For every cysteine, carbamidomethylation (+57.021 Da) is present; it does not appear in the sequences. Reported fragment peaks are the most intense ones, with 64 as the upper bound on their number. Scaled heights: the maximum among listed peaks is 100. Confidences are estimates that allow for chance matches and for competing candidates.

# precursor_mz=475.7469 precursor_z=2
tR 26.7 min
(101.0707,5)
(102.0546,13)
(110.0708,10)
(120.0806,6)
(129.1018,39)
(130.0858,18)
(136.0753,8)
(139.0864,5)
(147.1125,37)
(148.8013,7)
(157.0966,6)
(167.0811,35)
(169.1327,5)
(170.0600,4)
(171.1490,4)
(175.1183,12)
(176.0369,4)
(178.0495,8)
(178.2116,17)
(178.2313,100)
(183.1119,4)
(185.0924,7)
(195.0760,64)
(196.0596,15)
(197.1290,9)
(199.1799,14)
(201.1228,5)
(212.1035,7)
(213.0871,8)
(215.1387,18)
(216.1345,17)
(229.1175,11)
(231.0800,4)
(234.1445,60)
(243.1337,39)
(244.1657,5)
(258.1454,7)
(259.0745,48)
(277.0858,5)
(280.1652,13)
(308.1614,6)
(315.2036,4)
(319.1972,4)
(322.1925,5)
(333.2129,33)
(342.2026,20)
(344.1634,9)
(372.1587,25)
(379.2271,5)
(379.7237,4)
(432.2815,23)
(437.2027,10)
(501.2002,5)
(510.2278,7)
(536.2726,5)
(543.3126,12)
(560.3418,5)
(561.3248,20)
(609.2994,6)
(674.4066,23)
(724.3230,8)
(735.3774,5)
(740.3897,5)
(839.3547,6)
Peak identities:
y1 +K	147.1125
y2 +S	234.1445
y3 +V	333.2129
y4 +V	432.2815
y5 +E	561.3248
y6 +L	674.4066
b2 +EM[Oxidation]	277.0858
y1-H2O	129.1018
y1-NH3	130.0858
y2-H2O	216.1345
y3-H2O	315.2036
y5-H2O	543.3126
b2-CH4SO	213.0871
b2-H2O	259.0745
b3-H2O	372.1587
b4-H2O	501.2002
a1	102.0546
LEV internal	342.2026
Suggested sequence: EM[Oxidation]LEVVSK
Confidence: 99%
Mods: oxidation on M2 | Elemental formula: C40H71N9O15S | Precursor error: +0.2 ppm | Explained intensity: 43% | Bond coverage: 6 of 7 | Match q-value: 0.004 | Observed mass: 949.479 Da | Order taken from the database: E1-M2

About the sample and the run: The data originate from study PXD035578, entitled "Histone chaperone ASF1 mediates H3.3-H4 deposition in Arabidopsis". Source organism: Arabidopsis thaliana. Protease for the digest: trypsin. Fragmentation method: HCD.